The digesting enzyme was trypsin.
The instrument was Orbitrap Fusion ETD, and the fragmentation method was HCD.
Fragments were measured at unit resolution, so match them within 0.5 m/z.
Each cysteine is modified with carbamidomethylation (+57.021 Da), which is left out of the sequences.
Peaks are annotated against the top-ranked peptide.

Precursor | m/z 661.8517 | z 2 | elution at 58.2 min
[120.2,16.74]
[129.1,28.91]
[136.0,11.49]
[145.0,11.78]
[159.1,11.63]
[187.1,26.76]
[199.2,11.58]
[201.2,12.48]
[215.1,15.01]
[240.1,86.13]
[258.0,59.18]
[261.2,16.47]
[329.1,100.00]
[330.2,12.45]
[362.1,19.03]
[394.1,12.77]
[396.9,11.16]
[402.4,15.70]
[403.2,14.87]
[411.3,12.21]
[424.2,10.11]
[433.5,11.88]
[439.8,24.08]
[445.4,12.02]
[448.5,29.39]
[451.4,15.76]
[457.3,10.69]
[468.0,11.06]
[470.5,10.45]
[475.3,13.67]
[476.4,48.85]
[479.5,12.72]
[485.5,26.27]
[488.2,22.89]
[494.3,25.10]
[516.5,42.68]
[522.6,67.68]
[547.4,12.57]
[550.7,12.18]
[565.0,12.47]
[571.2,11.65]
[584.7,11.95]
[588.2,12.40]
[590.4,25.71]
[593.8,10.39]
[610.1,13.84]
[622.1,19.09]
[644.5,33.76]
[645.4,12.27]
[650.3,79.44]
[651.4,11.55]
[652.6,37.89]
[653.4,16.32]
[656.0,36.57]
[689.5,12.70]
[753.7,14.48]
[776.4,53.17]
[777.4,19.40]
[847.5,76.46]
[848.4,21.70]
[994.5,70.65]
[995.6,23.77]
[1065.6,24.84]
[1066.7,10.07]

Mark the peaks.
261.2 y2
362.1 y3
475.3 y4
590.4 y5
689.5 y6
776.4 y7
847.5 y8
424.2 y8(2+)
994.5 y9
1065.6 y10
145.0 b1
258.0 b2
329.1 b3
476.4 b4
547.4 b5
129.1 y1-18
457.3 y4-18
240.1 b2-18
652.6 parent-18(2+)
120.2 imm. F
777.4 y7 M+1
995.6 y9 M+1
1066.7 y10 M+1

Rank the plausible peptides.
[Carbamyl]-TLAFASVDLTNK, 90%

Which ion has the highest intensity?
m/z 329.1 is identified as b3, representing the first 3 residues (TLA), charge 1+.

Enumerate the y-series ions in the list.
y2, y3, y4, y5, y6, y7, y8, y9 and y10.

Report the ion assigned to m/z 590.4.
The peak at m/z 590.4 comes from y5, that is, the last 5 residues (DLTNK), charge 1+.

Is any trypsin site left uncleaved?
There are none.